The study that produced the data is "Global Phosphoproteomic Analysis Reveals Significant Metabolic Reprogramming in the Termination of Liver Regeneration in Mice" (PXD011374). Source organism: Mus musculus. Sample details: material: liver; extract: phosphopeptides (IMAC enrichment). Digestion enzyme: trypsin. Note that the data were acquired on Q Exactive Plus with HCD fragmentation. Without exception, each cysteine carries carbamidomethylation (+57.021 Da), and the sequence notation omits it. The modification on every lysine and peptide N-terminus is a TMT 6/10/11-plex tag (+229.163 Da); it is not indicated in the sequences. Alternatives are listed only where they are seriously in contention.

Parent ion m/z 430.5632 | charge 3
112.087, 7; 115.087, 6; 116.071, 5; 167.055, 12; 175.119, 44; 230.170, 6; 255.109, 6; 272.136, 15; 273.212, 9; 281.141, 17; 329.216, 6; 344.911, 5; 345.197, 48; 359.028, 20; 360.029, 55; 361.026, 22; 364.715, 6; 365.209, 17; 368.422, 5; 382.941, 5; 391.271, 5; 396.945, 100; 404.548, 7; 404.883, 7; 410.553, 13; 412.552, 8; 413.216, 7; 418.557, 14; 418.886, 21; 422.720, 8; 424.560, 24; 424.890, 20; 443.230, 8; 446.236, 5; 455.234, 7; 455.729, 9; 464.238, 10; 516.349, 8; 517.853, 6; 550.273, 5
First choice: DLRDDRDR
Posterior probability: 0.95
PTMs: only the fixed ones; Precursor mass error: -0.7 ppm; From protein: Eukaryotic translation initiation factor 3 subunit A (Eif3a, P23116); Position in protein: 1252-1259; Taxon: Mus musculus; Stretches of unproven order: L2-D4, R6-D7
Explained peaks:
112.087 Imm-R-NH3
175.119 y1
230.170 tag ion
272.136 y2-H2O
281.141 y4^2+
345.197 b1
365.209 b4^2+
422.720 b5^2+
424.560 parent-H2O^3+
424.890 parent-NH3^3+
464.238 y7-H2O^2+